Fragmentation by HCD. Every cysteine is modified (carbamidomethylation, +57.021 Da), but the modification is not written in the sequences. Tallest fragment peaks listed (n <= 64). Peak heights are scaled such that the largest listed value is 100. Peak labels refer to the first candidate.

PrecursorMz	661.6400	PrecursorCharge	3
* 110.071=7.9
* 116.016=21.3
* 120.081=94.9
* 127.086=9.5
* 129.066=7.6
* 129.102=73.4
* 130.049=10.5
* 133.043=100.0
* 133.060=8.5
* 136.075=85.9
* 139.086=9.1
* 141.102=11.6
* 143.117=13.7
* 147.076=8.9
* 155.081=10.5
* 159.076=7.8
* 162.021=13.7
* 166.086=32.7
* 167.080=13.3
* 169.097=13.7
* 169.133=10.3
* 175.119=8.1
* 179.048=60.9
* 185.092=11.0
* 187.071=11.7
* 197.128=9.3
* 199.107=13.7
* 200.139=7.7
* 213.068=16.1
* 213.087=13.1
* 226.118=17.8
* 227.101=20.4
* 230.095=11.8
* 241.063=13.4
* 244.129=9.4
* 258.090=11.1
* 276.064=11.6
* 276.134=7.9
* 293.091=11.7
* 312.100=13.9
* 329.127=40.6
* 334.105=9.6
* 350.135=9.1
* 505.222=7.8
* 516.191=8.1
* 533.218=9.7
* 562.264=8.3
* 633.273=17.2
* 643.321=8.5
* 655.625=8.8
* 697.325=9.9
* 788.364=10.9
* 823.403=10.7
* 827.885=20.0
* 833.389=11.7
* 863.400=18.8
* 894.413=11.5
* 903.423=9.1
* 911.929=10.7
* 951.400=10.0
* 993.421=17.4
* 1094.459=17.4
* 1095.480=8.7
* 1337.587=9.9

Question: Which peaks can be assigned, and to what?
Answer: y1 +C = 179.048, y2 +N = 293.091, y7 = 833.389, y8 +C = 993.421, y9 +T = 1094.459, y11 +DK = 1337.587, y14 2+ +GFI = 827.885, y15 2+ +A = 863.400, y16 2+ +P = 911.929, b2 +CP = 258.090, b3 +A = 329.127, b5 +GF = 533.218, b12 2+ = 697.325, y2-NH3 = 276.064, y16-NH3 2+ = 903.423, b16-NH3 2+ = 894.413, a1 = 133.043, a2 = 230.095, a5 = 505.222, p-H2O 3+ = 655.625, AG internal = 129.066, PA-CO internal = 141.102, PA internal = 169.097, PV-CO internal = 169.133, PV internal = 197.128, PAG internal = 226.118, DK internal = 244.129, AGF internal = 276.134, F immonium = 120.081

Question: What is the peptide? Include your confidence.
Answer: CPAGFIDKTCSRPVTNC
Assignment confidence: very likely

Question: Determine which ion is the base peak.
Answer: The peak at m/z 133.043 belongs to a1, i.e. the first residue (C), charge 1+, minus CO.

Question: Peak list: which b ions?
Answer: b2, b3, b5 and b12.